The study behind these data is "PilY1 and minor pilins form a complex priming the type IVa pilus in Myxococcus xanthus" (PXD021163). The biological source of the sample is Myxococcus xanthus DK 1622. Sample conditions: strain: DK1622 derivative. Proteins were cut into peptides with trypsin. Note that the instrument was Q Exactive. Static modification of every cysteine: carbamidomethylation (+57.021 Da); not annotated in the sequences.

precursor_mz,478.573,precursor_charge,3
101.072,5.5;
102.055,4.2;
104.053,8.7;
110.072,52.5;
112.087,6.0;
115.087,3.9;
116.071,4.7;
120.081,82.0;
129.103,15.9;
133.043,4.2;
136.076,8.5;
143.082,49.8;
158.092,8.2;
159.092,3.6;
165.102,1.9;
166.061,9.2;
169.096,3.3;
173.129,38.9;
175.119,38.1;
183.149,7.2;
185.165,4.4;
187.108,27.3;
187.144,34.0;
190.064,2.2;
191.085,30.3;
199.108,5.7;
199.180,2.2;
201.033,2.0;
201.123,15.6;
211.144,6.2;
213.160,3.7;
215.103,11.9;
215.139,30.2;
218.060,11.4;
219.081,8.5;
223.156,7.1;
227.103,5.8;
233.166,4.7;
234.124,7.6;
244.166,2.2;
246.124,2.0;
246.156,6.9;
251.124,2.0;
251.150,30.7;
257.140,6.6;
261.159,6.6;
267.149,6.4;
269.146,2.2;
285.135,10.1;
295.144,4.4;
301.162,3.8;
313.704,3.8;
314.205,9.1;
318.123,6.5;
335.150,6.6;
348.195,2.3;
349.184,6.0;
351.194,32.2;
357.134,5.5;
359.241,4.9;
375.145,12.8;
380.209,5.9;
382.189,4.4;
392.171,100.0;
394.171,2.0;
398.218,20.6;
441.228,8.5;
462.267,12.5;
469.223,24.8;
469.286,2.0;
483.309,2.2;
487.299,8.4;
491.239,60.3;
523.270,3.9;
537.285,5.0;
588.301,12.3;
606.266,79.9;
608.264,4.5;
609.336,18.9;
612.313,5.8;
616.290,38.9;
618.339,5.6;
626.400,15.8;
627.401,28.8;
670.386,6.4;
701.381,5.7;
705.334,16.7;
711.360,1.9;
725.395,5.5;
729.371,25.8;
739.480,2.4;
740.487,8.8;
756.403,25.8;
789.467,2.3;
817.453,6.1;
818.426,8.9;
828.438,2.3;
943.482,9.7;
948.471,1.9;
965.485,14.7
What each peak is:
175.119 y1
335.150 y2
392.171 y3
491.239 y4
246.124 y4²⁺
606.266 y5
705.334 y6
818.426 y7
965.485 y8
219.081 b2
469.223 b4
616.290 b5
729.371 b6
828.438 b7
943.482 b8
158.092 y1-NH3
318.123 y2-NH3
375.145 y3-NH3
948.471 y8-NH3
711.360 b6-H2O
191.085 a2
441.228 a4
701.381 a6
185.165 internal-LV-CO
187.108 internal-VD-CO
190.064 internal-GC-CO
213.160 internal-LV
215.103 internal-VD
218.060 internal-GC
223.156 internal-LH-CO
233.166 internal-FL-CO
251.150 internal-LH
257.140 internal-HF-CO
261.159 internal-FL
285.135 internal-HF
382.189 internal-MLH
398.218 internal-LHF
104.053 M immonium
110.072 H immonium
112.087 R-NH3 immonium
120.081 F immonium
133.043 C(cam) immonium
Match: SMLHFLVDVGCR (confidence 99%)
PTMs: only the fixed ones | Organism: Myxococcus xanthus | Precursor neutral mass: 1432.697 Da
Probable co-eluting peptide: SLRELAFMQLAR (3+, m/z 478.93): b2 201.123, y2 246.156, y3 359.241, y4 487.299, y5 618.339, b6 670.386, b7 817.453